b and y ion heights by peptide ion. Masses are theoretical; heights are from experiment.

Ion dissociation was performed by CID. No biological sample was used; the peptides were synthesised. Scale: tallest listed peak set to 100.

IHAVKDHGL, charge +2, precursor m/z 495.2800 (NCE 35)
251.150 (60) b2
322.187 (21) b3
326.182 (4) y3
334.690 (1) y6++
401.222 (8) b7++
421.256 (6) b4
429.733 (29) b8++
438.738 (100) y8++
441.209 (17) y4
549.351 (5) b5
569.304 (8) y5
668.373 (22) y6
739.410 (94) y7
801.437 (3) b7

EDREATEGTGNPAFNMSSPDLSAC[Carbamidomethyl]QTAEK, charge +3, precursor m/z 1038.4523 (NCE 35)
347.193 (4) y3
401.178 (4) b3
404.187 (3) y7++
447.703 (3) y8++
448.240 (3) y4
495.212 (2) b9++
504.245 (2) y9++
530.221 (3) b4
561.758 (7) y10++
576.299 (8) y5
580.744 (4) b11++
601.258 (7) b5
610.285 (28) y11++
629.271 (4) b12++
653.801 (6) y12++
664.789 (8) b13++
697.317 (5) y13++
702.305 (9) b6
736.329 (20) y6
738.323 (13) b14++
762.837 (3) y14++
795.345 (11) b15++
807.367 (24) y7
819.859 (13) y15++
831.348 (15) b7
860.865 (23) b16++
888.369 (12) b8
893.393 (18) y16++
894.399 (41) y8
904.381 (22) b17++
947.897 (47) b18++
977.438 (79) y18++
989.417 (17) b9
996.424 (27) b19++
1007.483 (74) y9
1046.438 (5) b10
1053.937 (2) b20++
1062.970 (11) y20++
1110.479 (7) b21++
1113.494 (6) y21++
1122.510 (6) y10
1142.004 (33) y22++
1153.995 (2) b22++
1160.481 (43) b11
1189.514 (14) b23++
1206.526 (11) y23++
1219.562 (100) y11
1257.050 (4) y24++
1257.534 (11) b12
1269.529 (7) b24++
1292.568 (5) y25++
1306.594 (30) y12
1328.571 (15) b13
1333.558 (4) b25++
1357.089 (7) y26++
1384.082 (5) b26++
1393.626 (35) y13
1419.601 (3) b27++
1435.140 (5) y27++
1475.640 (13) b14
1484.122 (6) b28++
1492.653 (3) y28++
1524.667 (7) y14
1589.683 (2) b15
1638.710 (9) y15
1720.723 (3) b16
1785.778 (3) y16
1807.755 (3) b17
1894.787 (4) b18

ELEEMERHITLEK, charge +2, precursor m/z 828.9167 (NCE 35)
276.155 (7) y2
372.177 (7) b3
389.239 (14) y3
490.287 (36) y4
501.219 (4) b4
527.735 (11) b8++
578.811 (11) y9++
584.277 (25) b9++
603.371 (18) y5
632.260 (4) b5
634.801 (29) b10++
643.332 (14) y10++
691.343 (25) b11++
707.853 (11) y11++
740.430 (18) y6
755.864 (100) b12++
761.302 (7) b6
764.395 (54) y12++
896.531 (18) y7
917.403 (14) b7
1025.574 (11) y8
1054.462 (21) b8
1156.614 (11) y9
1167.546 (46) b9
1268.594 (11) b10
1285.657 (4) y10
1381.678 (21) b11
1510.721 (7) b12